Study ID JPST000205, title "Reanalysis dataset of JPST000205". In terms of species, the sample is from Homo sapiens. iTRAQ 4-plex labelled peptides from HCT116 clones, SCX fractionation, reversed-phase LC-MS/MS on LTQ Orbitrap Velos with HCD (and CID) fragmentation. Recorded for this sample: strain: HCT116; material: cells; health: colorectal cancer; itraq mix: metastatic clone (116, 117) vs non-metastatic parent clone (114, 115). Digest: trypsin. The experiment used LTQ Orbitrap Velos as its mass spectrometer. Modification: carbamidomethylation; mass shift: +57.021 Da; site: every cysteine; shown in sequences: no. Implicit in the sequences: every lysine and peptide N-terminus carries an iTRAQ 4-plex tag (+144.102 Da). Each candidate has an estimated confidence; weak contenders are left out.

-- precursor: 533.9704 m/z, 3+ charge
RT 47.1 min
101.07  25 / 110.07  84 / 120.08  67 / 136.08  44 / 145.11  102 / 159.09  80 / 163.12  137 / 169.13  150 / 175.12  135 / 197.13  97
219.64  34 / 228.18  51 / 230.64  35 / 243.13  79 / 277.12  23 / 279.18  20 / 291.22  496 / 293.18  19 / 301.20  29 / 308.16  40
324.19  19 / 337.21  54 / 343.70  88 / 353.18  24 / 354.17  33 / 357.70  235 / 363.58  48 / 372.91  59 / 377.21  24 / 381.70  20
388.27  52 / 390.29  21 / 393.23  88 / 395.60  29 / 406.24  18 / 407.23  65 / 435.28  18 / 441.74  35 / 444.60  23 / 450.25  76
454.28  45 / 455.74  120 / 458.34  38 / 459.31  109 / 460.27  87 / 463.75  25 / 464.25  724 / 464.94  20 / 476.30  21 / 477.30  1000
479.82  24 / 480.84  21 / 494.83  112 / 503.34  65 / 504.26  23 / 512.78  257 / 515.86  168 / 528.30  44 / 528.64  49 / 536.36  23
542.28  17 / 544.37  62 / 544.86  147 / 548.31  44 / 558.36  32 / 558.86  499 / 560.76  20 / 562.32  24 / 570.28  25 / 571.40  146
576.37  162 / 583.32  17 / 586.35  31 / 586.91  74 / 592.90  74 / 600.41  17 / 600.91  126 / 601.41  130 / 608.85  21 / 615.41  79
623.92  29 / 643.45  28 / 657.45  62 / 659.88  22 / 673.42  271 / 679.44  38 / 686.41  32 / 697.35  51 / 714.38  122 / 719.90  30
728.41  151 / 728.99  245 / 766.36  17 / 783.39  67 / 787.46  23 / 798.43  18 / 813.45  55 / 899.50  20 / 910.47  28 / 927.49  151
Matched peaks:
- 291.22: y1 +K
- 477.30: y2 +W
- 576.37: y3 +V
- 673.42: y4 +P
- 337.21: y4^2
- 787.46: y5 +N
- 659.88: y9^2
- 219.64: b2^2 +HR
- 293.18: b3^2 +F
- 714.38: b4 +E
- 357.70: b4^2
- 813.45: b5 +V
- 407.23: b5^2
- 927.49: b6 +N
- 464.25: b6^2
- 512.78: b7^2 +P
- 562.32: b8^2 +V
- 460.27: y2-NH3
- 230.64: y2-NH3^2
- 697.35: b4-NH3
- 910.47: b6-NH3
- 455.74: b6-NH3^2
- 504.26: b7-NH3^2
- 899.50: a6
- 528.30: precursor-NH3^3
- 169.13: PV-CO internal
- 197.13: PV internal
- 277.12: FE internal
- 110.07: immonium H
- 120.08: immonium F
- 159.09: immonium W
- 145.11: tag ion
- 528.64: precursor-NH3^3 isotope
Possible identities:
1. HRFEVNPVWK - 99%
Chemical formula: C70[13C]6H114N20[15N]2O16 | Calculated monoisotopic mass: 1598.8925 Da | Explained intensity: 53% | Bonds covered: 9 of 9 | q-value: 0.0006 | Precursor neutral mass: 1598.889 Da